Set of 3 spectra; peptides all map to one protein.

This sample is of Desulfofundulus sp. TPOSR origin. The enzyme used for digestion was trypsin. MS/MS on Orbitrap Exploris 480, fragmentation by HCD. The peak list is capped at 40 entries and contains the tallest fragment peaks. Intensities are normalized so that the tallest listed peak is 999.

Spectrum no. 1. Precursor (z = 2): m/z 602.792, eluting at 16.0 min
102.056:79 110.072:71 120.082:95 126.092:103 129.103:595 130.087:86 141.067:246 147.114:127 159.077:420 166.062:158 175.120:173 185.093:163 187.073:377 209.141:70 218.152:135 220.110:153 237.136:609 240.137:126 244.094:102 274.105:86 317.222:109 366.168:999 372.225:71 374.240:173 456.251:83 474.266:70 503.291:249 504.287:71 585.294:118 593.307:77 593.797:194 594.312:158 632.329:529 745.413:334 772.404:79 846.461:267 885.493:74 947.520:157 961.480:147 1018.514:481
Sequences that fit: {"GEGDTIEGEVAK": "very strong"}
Marked peaks:
- y1, 147.114
- y2, 218.152
- y3, 317.222
- y5, 503.291
- y6, 632.329
- y7, 745.413
- y8, 846.461
- y9, 961.480
- y10, 1018.514
- b2, 187.073
- b3, 244.094
- y1-18, 129.103
- y1-17, 130.087
- a2, 159.077
- internal-GDT, 274.105
- Imm-E, 102.056

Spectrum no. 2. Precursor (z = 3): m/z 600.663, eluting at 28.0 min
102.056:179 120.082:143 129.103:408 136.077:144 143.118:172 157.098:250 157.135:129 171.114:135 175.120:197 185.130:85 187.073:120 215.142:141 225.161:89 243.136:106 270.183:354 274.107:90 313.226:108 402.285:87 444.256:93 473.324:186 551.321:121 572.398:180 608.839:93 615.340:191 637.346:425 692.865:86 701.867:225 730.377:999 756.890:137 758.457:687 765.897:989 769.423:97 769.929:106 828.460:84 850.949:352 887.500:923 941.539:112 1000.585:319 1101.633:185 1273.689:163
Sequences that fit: {"VGLAGEGDTIEGEVAKVR": "strong"}
Marked peaks:
- y1, 175.120
- y3, 402.285
- y4, 473.324
- y5, 572.398
- y7, 758.457
- y8, 887.500
- y8^2+, 444.256
- y9, 1000.585
- y10, 1101.633
- y10^2+, 551.321
- y11^2+, 608.839
- y12, 1273.689
- y12^2+, 637.346
- y13^2+, 701.867
- y14^2+, 730.377
- y15^2+, 765.897
- y17^2+, 850.949
- b2, 157.098
- b3, 270.183
- y13-18^2+, 692.865
- y15-18^2+, 756.890
- a2, 129.103
- internal-GL-28, 143.118
- internal-LA-28, 157.135
- internal-GL, 171.114
- internal-LA, 185.130
- internal-GE, 187.073
- internal-TI, 215.142
- internal-IE, 243.136
- internal-GDT, 274.107
- Imm-E, 102.056

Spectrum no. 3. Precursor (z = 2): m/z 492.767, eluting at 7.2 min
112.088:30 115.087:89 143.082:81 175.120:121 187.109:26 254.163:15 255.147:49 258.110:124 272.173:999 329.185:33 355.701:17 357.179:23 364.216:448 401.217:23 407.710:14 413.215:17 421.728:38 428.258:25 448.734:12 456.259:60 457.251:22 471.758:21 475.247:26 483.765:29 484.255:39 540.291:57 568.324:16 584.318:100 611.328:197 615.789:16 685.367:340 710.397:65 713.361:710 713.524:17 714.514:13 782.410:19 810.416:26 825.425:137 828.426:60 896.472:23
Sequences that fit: {"AADVAREPR": "very strong"}
Marked peaks:
- y1, 175.120
- y2, 272.173
- y3, 401.217
- y6^2+, 364.216
- y7^2+, 421.728
- y8^2+, 457.251
- b2, 143.082
- b3, 258.110
- b4, 357.179
- b6, 584.318
- b7, 713.361
- b8, 810.416
- y2-18, 254.163
- y2-17, 255.147
- y4-17, 540.291
- y5-17, 611.328
- y6-17, 710.397
- y6-17^2+, 355.701
- y7-17, 825.425
- y7-17^2+, 413.215
- y8-17, 896.472
- y8-17^2+, 448.734
- a2, 115.087
- a4, 329.185
- a7, 685.367
- parent-18^2+, 483.765
- parent-17^2+, 484.255
- internal-VARE, 456.259
- Imm-R-17, 112.088

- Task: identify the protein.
  Phosphomethylpyrimidine synthase (SAMN02745219_03344, A0A1M6M6L5, Desulfofundulus thermosubterraneus).

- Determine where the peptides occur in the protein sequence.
  VGLAGEGDTIEGEVAKVR (68-85), GEGDTIEGEVAK (72-83), AADVAREPR (356-364).

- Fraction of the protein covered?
  27 of 432 residues (6%).